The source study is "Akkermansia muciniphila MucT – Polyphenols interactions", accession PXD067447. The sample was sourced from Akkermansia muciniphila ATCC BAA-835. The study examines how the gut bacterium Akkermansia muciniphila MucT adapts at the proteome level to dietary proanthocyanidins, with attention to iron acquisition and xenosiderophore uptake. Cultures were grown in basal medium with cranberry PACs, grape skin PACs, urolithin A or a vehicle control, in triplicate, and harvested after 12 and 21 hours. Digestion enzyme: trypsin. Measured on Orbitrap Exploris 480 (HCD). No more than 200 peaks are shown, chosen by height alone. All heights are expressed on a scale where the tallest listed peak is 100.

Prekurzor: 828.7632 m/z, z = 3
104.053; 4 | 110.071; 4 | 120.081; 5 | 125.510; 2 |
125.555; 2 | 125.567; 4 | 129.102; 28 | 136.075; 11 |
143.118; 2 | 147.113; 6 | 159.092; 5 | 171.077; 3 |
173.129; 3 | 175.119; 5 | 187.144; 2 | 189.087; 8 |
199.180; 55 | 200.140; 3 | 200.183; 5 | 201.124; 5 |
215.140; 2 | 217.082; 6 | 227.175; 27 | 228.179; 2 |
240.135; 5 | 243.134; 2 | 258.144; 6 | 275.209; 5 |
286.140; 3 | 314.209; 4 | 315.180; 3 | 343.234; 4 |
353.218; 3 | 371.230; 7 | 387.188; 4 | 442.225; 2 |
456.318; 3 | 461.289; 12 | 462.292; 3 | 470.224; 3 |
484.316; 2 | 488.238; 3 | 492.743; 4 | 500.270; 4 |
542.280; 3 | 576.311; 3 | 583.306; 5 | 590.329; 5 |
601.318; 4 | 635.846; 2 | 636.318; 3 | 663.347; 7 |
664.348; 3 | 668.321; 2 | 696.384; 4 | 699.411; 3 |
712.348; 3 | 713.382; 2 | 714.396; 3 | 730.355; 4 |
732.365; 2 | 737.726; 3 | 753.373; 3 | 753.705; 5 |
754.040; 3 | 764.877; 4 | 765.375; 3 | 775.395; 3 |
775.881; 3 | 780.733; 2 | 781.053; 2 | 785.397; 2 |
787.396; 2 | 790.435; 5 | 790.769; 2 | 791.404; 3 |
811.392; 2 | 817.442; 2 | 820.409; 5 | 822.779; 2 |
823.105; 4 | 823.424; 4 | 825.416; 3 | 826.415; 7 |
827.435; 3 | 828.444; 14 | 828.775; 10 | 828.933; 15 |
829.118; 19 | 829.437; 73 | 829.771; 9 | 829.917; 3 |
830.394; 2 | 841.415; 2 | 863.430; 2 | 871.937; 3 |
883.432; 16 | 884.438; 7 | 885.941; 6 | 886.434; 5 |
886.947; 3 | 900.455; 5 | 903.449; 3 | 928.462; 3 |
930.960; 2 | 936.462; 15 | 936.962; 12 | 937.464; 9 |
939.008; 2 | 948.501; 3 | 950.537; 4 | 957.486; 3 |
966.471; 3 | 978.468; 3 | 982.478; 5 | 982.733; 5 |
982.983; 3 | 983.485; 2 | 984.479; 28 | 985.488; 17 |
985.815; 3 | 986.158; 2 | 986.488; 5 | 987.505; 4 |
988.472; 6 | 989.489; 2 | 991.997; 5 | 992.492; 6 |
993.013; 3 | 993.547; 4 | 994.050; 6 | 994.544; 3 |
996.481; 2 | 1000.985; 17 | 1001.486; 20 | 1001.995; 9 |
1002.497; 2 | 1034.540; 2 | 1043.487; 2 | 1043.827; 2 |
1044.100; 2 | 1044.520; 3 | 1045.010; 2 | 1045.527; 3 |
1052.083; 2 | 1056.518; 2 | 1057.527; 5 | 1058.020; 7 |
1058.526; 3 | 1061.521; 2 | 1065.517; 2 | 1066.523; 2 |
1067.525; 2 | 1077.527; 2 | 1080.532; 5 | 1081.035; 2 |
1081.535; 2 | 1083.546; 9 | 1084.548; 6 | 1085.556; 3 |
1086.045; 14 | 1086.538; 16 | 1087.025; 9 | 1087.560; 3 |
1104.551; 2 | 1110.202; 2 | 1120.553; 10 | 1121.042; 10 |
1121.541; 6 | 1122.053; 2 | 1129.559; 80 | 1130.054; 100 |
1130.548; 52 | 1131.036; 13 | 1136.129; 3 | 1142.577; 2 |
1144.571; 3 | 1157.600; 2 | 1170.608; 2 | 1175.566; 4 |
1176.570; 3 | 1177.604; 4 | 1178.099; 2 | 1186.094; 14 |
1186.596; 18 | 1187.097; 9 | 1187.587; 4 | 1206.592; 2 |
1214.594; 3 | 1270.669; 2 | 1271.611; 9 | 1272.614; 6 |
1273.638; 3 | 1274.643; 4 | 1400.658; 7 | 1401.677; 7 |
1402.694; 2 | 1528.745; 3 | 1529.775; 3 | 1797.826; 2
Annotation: 147.113: y_1, 275.209: y_2, 461.289: y_3, 576.311: y_4, 663.347: y_5, 826.415: y_6, 883.432: y_7, 442.225: y_7++, 984.479: y_8, 492.743: y_8++, 1083.546: y_9, 542.280: y_9++, 1214.594: y_10, 1271.611: y_11, 636.318: y_11++, 1400.658: y_12, 1528.745: y_13, 764.877: y_13++, 885.941: y_15++, 936.462: y_16++, 1000.985: y_17++, 1057.527: y_18++, 1086.045: y_19++, 1129.559: y_20++, 753.373: y_20+++, 1186.094: y_21++, 227.175: b_2, 314.209: b_3, 371.230: b_4, 484.316: b_5, 714.396: b_7, 1270.669: b_12, 635.846: b_12++, 129.102: y_1-H2O, 966.471: y_8-H2O, 1066.523: y_9-NH3, 991.997: y_17-H2O++, 1077.527: y_19-NH3++, 1120.553: y_20-H2O++, 1177.604: y_21-NH3++, 353.218: b_4-H2O, 696.384: b_7-H2O, 199.180: a_2, 343.234: a_4, 456.318: a_5, 173.129: int LS-CO, 187.144: int TL-CO, 201.124: int LS, 215.140: int TL, 240.135: int EK-H2O, 243.134: int LE, 258.144: int EK, 315.180: int WK, 387.188: int EKE, 500.270: int LEKE, 104.053: imm(M), 136.075: imm(Y), 159.092: imm(W), 200.183: a_2 isotope, 228.179: b_2 isotope, 462.292: y_3 isotope, 664.348: y_5 isotope, 753.705: y_20+++ isotope, 754.040: y_20+++ 2nd isotope, 765.375: y_13++ isotope, 884.438: y_7 isotope, 936.962: y_16++ isotope, 937.464: y_16++ 2nd isotope, 985.488: y_8 isotope, 986.488: y_8 2nd isotope, 992.492: y_17-H2O++ isotope, 1001.486: y_17++ isotope, 1001.995: y_17++ 2nd isotope, 1002.497: y_17++ 3rd isotope, 1058.020: y_18++ isotope, 1058.526: y_18++ 2nd isotope, 1067.525: y_9-NH3 isotope, 1084.548: y_9 isotope, 1085.556: y_9 2nd isotope, 1086.538: y_19++ isotope, 1130.054: y_20++ isotope, 1130.548: y_20++ 2nd isotope, 1178.099: y_21-NH3++ isotope, 1186.596: y_21++ isotope, 1187.097: y_21++ 2nd isotope, 1272.614: y_11 isotope
Interpretation: ILSGLETLEKEGMVTGYSDWKK (confidence 99%)
Precursor mass error: +2.4 ppm
Intensity explained: 63%
Backbone bonds with an ion: 20 of 21
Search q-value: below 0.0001
Protein's organism: Akkermansia muciniphila
Residues whose order the peaks leave open: L8-E9